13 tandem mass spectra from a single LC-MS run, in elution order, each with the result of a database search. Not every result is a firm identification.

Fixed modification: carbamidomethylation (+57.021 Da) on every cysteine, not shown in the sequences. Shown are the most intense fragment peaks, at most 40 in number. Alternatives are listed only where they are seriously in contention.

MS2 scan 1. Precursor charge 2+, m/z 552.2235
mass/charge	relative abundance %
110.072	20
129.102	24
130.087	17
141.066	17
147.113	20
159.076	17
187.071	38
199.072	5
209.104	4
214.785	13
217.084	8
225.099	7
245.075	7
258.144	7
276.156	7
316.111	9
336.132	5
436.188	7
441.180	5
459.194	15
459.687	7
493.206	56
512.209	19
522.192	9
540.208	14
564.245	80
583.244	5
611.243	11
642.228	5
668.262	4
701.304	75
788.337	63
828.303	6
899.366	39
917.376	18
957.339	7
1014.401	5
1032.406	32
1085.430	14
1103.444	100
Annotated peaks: 147.113 y1, 276.156 y2, 436.188 y3, 668.262 b5, 828.303 b6, 957.339 b7, 129.102 y1-18, 130.087 y1-17, 258.144 y2-18, 1103.444 prec, 110.072 imm H
Proposed sequence: WSCPHCEK, probability 99%
Mass error: +0.0 ppm; Stretches of unproven order: W1-H5

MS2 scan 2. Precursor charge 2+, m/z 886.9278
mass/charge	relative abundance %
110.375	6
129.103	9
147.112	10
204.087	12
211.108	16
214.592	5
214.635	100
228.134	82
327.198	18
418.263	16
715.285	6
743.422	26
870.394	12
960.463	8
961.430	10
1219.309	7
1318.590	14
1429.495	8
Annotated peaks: 147.112 y1, 418.263 y4, 743.422 y7, 960.463 y9, 1318.590 y12, 228.134 b2, 327.198 b3, 870.394 b8, 129.103 y1-18, 211.108 b2-17
Proposed sequence: VQVQDNEGCPVEATVK, probability 90%
Mass error: -0.0 ppm; Stretches of unproven order: V1-Q2, D5-E7, P10-E12, A13-V15

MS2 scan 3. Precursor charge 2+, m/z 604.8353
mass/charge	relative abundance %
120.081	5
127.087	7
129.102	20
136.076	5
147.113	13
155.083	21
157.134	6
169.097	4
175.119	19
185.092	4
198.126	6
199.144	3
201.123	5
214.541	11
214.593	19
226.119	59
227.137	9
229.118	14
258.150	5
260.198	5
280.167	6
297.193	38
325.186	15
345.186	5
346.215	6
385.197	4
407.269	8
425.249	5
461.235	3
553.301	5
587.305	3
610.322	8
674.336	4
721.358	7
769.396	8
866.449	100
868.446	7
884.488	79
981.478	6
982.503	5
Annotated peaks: 147.113 y1, 461.235 y4, 674.336 y6, 884.488 y8, 155.083 b2, 226.119 b3, 325.186 b4, 129.102 y1-18, 258.150 y2-17, 127.087 a2, 198.126 a3, 297.193 a4, 610.322 PLNVAD internal
Proposed sequence: GPAVPLNVADQK, probability 98%
Mass error: -0.0 ppm; Stretches of unproven order: G1-P2, P5-L6, N7-V8, A9-Q11

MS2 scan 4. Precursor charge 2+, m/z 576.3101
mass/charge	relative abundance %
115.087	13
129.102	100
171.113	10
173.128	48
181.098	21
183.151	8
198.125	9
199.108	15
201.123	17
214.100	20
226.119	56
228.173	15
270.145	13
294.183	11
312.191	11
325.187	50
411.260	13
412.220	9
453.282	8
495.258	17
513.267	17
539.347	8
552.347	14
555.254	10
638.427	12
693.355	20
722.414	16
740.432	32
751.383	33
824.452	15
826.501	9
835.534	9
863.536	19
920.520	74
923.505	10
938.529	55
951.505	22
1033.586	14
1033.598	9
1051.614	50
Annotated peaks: 555.254 y4, 751.383 y6, 951.505 y8, 201.123 b2, 129.102 y1-18, 270.145 b3-18, 173.128 a2
Proposed sequence: TVSLPVTFCK, probability 90%
Mass error: +0.0 ppm; From protein: Cadherin-17 (CDH17, A6H7H6); Stretches of unproven order: T1-V2, S3-L4, P5-V6, T7-K10

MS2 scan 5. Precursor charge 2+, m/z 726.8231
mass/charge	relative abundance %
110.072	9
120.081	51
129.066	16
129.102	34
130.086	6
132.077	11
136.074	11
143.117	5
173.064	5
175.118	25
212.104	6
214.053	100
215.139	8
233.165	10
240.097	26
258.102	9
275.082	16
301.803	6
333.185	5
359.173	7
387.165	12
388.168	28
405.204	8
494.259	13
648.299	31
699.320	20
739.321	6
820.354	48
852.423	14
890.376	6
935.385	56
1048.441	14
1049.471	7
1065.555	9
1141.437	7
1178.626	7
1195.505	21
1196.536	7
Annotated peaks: 175.118 y1, 405.204 y3, 648.299 y5, 820.354 y7, 935.385 y8, 258.102 b2, 1048.441 b9, 240.097 b2-18, 387.165 b3-18, 120.081 imm F
Proposed sequence: EQFLDGDGWTER, probability 90%
Mass error: -0.1 ppm; From protein: Calreticulin (CALR, P52193); Stretches of unproven order: E1-Q2, F3-L4, G6-D7, G8-W9, T10-E11

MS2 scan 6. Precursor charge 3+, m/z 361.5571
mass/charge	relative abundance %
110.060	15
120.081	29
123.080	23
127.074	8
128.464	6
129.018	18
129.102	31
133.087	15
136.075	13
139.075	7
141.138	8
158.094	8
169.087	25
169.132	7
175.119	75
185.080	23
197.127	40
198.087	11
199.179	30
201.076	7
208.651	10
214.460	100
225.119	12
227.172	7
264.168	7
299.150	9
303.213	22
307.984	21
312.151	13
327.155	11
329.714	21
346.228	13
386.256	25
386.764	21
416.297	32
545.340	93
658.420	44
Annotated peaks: 303.213 y2, 416.297 y3, 208.651 y3^2, 386.256 y6^2, 312.151 b3, 129.102 y1-18
Proposed sequence: [Gln->pyro-Glu]-QVTELLLRK, probability 30%; alternatively PDVILKLER, probability 20%; alternatively [Gln->pyro-Glu]-QVTLELLRK, probability 20%

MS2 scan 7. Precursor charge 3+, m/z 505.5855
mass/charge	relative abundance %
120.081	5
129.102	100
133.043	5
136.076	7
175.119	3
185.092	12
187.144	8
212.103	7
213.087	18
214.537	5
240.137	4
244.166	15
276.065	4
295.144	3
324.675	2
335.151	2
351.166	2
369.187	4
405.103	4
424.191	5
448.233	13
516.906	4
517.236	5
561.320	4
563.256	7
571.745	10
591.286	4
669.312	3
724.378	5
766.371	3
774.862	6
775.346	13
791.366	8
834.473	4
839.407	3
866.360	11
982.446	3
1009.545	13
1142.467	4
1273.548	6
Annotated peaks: 175.119 y1, 335.151 y2, 448.233 y3, 561.320 y4, 724.378 y5, 839.407 y6, 563.256 b4, 791.366 b6, 133.043 imm C(cam), 136.076 imm Y
Proposed sequence: YRDQIDYIICR, probability 99%
Mass error: -0.1 ppm; Stretches of unproven order: Y1-Q4

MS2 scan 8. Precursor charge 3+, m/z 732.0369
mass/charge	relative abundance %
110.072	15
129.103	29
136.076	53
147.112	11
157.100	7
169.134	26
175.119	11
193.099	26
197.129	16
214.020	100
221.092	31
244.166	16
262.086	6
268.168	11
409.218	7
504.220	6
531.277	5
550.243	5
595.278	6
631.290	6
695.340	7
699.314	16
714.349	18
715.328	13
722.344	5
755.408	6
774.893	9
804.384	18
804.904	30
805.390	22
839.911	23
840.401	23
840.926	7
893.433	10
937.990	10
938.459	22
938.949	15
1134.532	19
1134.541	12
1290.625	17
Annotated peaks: 175.119 y1, 409.218 y3, 595.278 y5, 893.433 y8, 699.314 y12^2, 804.384 y14^2, 839.911 y15^2, 937.990 y17^2, 221.092 b2, 193.099 a2, 136.076 imm Y
Proposed sequence: GYVPVAPICTDKINAADYAR, probability 90%
Mass error: +0.0 ppm; From protein: Putative protein-lysine deacylase ABHD14B (ABHD14B, A7YY28); Stretches of unproven order: G1-Y2, P4-V5, P7-I8, C9-K12, I13-A15, A16-D17, Y18-A19

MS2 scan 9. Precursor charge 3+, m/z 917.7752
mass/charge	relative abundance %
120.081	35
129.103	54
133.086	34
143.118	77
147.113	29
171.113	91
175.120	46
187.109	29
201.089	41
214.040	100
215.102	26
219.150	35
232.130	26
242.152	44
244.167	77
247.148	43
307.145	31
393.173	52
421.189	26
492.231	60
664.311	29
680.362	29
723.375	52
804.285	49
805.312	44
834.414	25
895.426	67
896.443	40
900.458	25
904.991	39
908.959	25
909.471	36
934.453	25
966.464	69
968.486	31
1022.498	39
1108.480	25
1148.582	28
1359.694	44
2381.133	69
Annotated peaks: 147.113 y1, 307.145 y2, 421.189 y3, 492.231 y4, 664.311 y6, 834.414 y8, 1108.480 y10, 2381.133 y21, 171.113 b2, 242.152 b3, 129.103 y1-18, 143.118 a2
Proposed sequence: GLAESACQLETLKLENCGLTAANCK, probability 90%
Mass error: +0.0 ppm; From protein: Ribonuclease inhibitor (RNH1, A0AAA9SSX1); Stretches of unproven order: G1-L2, S5-E15, N16-C17, G18-L19, T20-A21

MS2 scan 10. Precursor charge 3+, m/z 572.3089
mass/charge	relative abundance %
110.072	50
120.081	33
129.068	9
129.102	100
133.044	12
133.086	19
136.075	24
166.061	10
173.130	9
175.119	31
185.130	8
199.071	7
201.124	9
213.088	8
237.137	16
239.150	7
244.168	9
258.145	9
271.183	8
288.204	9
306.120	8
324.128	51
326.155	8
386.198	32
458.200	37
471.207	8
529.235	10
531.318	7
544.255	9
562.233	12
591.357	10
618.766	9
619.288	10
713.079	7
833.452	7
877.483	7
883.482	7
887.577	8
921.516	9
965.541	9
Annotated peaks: 237.137 b2, 591.357 b6, 129.102 y1-18, 110.072 imm H, 120.081 imm F
Proposed sequence: VHGLALQIAETSFSNK, probability 60%

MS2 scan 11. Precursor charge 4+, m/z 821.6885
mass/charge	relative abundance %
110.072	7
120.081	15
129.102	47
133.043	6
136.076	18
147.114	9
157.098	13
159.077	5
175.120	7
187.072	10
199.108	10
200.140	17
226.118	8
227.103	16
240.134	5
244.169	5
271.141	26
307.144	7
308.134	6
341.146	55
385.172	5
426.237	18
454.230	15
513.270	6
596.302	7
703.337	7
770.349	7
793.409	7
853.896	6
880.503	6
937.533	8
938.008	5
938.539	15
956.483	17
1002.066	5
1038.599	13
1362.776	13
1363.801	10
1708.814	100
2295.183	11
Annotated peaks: 175.120 y1, 937.533 y9, 1038.599 y10, 1362.776 y13, 938.008 y18^2, 1002.066 y19^2, 157.098 b2, 271.141 b3, 880.503 y17-18^2, 129.102 a2, 385.172 PSAE internal, 426.237 AEKP internal, 513.270 PSAEK internal, 136.076 imm Y
Proposed sequence: GVNIGGAGSYIYEKPSAEKPQVTGPIEVPVAR, probability 90%
Mass error: +0.0 ppm; From protein: Cysteine-rich protein 2 (CRIP2, Q0VFX8); Stretches of unproven order: G1-V2, I4-E13, P15-K19, P20-V22, G24-A31

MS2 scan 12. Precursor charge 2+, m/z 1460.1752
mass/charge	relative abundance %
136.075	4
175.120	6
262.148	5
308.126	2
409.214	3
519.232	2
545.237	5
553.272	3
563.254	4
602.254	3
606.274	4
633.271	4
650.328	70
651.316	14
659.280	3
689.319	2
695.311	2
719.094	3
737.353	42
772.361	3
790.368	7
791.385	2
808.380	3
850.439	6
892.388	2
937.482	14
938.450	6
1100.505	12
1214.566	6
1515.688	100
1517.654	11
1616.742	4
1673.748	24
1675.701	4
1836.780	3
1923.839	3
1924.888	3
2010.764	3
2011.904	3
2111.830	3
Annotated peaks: 175.120 y1, 262.148 y2, 409.214 y3, 553.272 y5, 650.328 y6, 737.353 y7, 850.439 y8, 937.482 y9, 1214.566 y11, 1616.742 y15, 695.311 b8, 808.380 b9, 563.254 b6-18, 790.368 b9-18, 136.075 imm Y
Proposed sequence: TTSGYAGGLTSSYGTPGFNYSLSPGSFSR, probability 90%
Mass error: -0.0 ppm; Stretches of unproven order: T1-G8, T10-G14, T15-F18, N19-Y20, G25-S26

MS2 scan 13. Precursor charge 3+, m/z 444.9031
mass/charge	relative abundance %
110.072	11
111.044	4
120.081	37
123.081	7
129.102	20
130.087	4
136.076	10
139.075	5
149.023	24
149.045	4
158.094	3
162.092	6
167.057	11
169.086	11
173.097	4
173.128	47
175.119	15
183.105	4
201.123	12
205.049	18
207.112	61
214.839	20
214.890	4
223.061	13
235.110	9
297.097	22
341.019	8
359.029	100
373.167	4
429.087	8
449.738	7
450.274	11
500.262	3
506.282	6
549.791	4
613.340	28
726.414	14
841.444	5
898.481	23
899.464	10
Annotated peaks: 175.119 y1, 450.274 y3, 613.340 y4, 726.414 y5, 841.444 y6, 898.481 y7, 449.738 y7^2, 506.282 y8^2, 549.791 y9^2, 235.110 b2, 158.094 y1-17, 207.112 a2, 373.167 SLGD internal, 120.081 imm F, 136.076 imm Y
Proposed sequence: SFSLGDIYFKR, probability 99%
Mass error: +0.1 ppm; From protein: Cation-independent mannose-6-phosphate receptor (IGF2R, P08169); Stretches of unproven order: S1-F2, F9-K10

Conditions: The sample material stems from Bos taurus. Protein reduced, alkylated, trypsin digested (S-Trap/SDC), StageTip C18 cleanup; nanoLC (EASY-nLC 1200, PepMap C18 50 cm, 65 min gradient) on Q Exactive HF-X, DDA top-15 HCD, label-free. Conditions of this sample: material: primary hepatocytes; treatment: BCAA supplementation (33% extra valine, leucine, isoleucine); medium: serum-free medium mimicking early postpartum plasma with 1 mM fatty acids; time: 72 h. Protease for the digest: trypsin.